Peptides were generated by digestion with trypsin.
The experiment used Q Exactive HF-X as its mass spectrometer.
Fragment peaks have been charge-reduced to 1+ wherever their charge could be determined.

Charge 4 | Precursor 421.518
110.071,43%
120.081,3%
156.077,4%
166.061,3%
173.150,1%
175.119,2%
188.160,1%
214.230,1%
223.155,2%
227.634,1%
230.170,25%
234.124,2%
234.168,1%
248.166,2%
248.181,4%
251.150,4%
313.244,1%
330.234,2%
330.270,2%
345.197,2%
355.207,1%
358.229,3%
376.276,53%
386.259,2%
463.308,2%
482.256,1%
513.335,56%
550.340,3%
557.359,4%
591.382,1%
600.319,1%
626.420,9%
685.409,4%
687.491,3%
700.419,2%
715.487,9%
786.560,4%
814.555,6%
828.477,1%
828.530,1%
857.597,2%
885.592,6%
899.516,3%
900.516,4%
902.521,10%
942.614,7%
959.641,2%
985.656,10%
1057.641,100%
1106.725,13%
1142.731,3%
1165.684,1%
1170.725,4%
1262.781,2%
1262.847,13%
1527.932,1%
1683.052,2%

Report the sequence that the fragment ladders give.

The precursor at m/z 421.518 with charge 4+ has a neutral mass of 1682.043 Da.

Stepping through the y ions from the C-terminus, beginning from water plus a proton (19.018):
y1 376.276: +357.258 = K(+229.16)
y2 513.335: +137.059 = H
y3 626.420: +113.085 = L/I
From the final y ion to the whole peptide (MH+): 1056.63 = an unassigned stretch

b series, reading in from the N-terminus, initial value a proton (1.007):
b1 358.229: +357.222 = Q with the terminal +229.16
b2 715.487: +357.258 = K(+229.16)
b3 814.555: +99.068 = V
b4 885.592: +71.037 = A
b5 942.614: +57.022 = G
b6 1057.641: +115.027 = D
b7 1170.725: +113.084 = L/I
Subtracting water and the last b ion from MH+: 494.31 = a mass that would fit H + K(+229.16)

The assignment is (+229.16)-QK(+229.16)VAGDLHK(+229.16), and calculation gives its mass as 1682.045 Da. The steps do not tell L from I, so the letters chosen there are not shown by the ladders.

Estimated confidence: 0.99
Identified fragments:
mz,ion
110.071,immonium H
223.155,int. LH-CO
230.170,tag ion
251.150,int. LH
330.234,a1
358.229,b1
376.276,y1
513.335,y2
626.420,y3
687.491,a2
715.487,b2
786.560,a3
814.555,b3
857.597,a4
885.592,b4
942.614,b5
1057.641,b6
1142.731,a7
1170.725,b7
1683.052,precursor